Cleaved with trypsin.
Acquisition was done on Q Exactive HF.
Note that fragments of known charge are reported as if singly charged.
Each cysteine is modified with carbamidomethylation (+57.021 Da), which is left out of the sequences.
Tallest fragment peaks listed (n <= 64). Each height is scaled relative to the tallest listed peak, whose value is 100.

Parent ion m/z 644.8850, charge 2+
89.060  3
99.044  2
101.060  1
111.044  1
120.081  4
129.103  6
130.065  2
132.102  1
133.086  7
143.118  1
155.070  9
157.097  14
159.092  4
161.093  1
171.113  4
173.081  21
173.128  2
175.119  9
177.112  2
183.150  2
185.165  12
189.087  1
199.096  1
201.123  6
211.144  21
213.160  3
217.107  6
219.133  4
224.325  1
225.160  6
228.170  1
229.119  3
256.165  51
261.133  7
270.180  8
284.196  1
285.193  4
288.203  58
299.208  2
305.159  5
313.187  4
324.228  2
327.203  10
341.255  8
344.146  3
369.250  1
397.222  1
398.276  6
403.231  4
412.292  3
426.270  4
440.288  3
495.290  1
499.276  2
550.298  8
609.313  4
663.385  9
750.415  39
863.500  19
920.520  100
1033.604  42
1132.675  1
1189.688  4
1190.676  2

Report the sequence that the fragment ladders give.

Precursor record: m/z 644.8850 | charge 2+ | neutral mass 1287.755 Da.

Start at 19.018 (water plus a proton) and follow the y series from the C-terminus:
y1 175.119: +156.101 = R
y2 288.203: +113.084 = L/I
y3 403.231: +115.028 = D
y4 550.298: +147.067 = F
y5 663.385: +113.087 = L/I
y6 750.415: +87.030 = S
y7 863.500: +113.085 = L/I
y8 920.520: +57.020 = G
y9 1033.604: +113.084 = L/I
y10 1132.675: +99.071 = V
y11 1189.688: +57.013 = G
From the last y ion to the whole peptide (MH+): 99.07 = V

b ladder, starting at 1.007 for a proton, read from the N-terminus:
b? 157.097: +156.090 = tentatively R, or G + V, order unknown
b? 256.165: +99.068 = V
b? 369.250: +113.085 = L/I
b? 426.270: +57.020 = G

Spectrum assigned to VGVIGLSLFDLR (calc. 1287.755 Da). The masses do not tell L from I, so that choice is not read from the ladders.

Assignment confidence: almost certain
Assigned peaks:
ion	m/z
y8	920.520
y2	288.203
b3	256.165
y9	1033.604
y6	750.415
y7	863.500
b2	157.097
VI-CO internal	185.165
GVIG internal	327.203
y5	663.385
y1	175.119
a4	341.255
y4	550.298
GVI internal	270.180
a2	129.103
a5	398.276
LS internal	201.123
y11	1189.688
IG internal	171.113
immonium F	120.081
y3	403.231
b5	426.270
DL internal	229.119
VI internal	213.160
LS-CO internal	173.128
a3	228.170
b4	369.250
IGL internal	284.196
IG-CO internal	143.118
y10	1132.675